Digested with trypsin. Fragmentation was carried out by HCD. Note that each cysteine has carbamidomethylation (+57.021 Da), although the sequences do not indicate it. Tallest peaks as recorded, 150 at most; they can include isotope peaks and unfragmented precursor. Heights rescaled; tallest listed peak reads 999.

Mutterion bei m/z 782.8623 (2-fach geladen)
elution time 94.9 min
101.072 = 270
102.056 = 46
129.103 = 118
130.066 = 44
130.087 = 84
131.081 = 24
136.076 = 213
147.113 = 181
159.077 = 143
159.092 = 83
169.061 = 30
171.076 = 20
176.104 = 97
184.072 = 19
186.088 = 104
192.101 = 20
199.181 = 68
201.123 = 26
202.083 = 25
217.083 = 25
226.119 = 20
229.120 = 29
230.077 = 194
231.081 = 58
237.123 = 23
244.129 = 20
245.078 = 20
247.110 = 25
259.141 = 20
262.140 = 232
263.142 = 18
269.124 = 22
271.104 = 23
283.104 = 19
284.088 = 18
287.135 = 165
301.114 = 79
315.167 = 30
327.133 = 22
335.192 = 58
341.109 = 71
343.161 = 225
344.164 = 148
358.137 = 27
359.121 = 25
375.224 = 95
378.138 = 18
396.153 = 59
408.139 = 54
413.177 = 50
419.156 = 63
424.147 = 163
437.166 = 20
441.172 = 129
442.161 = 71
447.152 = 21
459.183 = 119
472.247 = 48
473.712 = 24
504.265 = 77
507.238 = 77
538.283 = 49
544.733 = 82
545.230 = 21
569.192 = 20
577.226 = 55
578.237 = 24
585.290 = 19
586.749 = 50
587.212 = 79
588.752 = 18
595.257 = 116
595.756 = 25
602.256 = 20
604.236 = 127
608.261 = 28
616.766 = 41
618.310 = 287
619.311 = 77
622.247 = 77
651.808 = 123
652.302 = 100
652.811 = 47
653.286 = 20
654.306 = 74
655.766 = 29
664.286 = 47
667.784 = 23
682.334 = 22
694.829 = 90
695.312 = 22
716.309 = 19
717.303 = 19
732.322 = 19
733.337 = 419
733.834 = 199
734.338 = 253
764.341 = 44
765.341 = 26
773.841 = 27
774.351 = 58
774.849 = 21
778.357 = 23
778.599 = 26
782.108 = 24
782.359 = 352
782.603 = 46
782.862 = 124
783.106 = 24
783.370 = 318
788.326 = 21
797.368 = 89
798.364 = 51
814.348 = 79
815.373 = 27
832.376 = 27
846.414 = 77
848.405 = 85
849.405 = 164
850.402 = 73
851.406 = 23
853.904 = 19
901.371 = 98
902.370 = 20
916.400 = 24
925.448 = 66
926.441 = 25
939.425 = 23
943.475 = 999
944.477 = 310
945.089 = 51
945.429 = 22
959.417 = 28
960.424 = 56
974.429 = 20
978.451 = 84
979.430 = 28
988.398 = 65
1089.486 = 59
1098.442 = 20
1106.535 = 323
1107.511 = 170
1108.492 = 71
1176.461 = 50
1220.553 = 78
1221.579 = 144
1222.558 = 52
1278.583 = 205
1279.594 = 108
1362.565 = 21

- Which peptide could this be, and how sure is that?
  TGQGDYPLN[+0.9840]NELDK (good, 95%)

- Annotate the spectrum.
  943.475 y8+, 733.337 y6+, 1106.535 y9+, 944.477 y8+ isotope, 618.310 y5+, 101.072 Imm-Q, 734.338 y6+ isotope, 262.140 y2+, 136.076 Imm-Y, 1278.583 y11+, 147.113 y1+, 287.135 b3+, 159.077 b2+, 441.172 b5-H2O+, 604.236 b6-H2O+, 782.862 precursor++, 459.183 b5+, 129.103 y1-H2O+, 1279.594 y11+ isotope, 186.088 GQ internal, 375.224 y3+, 130.087 y1-NH3+, 301.114 QGD internal, 619.311 y5+ isotope, 622.247 b6+, 846.414 y7+, 504.265 y4+, 442.161 b5-NH3+, 341.109 N[+0.9840]NE-H2O internal, 774.351 precursor-NH3++, 102.056 Imm-E, 229.120 LN[+0.9840] internal, 358.137 GQGD internal, 201.123 LN[+0.9840]-CO internal, 359.121 N[+0.9840]NE internal, 131.081 a2+, 269.124 b3-H2O+, 327.133 b4-NH3+, 695.312 y12-NH3++, 774.849 precursor-NH3++ isotope, 259.141 a3+, 244.129 y2-H2O+, 716.309 y6-NH3+, 263.142 y2+ isotope
Apparently also in the isolation window: NDILEEPVDSDSTK, charge 2, m/z 781.37; its peaks: 230.077 b2+, 335.192 y3+, 343.161 b3+, 585.290 b5+, 848.405 y8+